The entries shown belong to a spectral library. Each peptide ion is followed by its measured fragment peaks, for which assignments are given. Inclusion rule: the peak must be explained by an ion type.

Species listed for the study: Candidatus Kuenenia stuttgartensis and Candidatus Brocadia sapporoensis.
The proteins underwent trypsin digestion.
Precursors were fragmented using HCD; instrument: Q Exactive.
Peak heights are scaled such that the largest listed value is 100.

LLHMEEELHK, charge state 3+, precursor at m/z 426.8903
102.056(19) (imm. E)
104.054(20) (imm. M)
110.072(100) (imm. H)
129.103(50) (y1-18)
130.087(18) (y1-17)
147.113(19) (y1)
199.181(23) (a2)
266.162(10) (y2-18)
284.173(11) (y2)
364.236(9) (b3)
397.257(5) (y3)
526.752(8) (y8^2)
784.382(4) (y6)
915.430(8) (y7)
Probability: 99%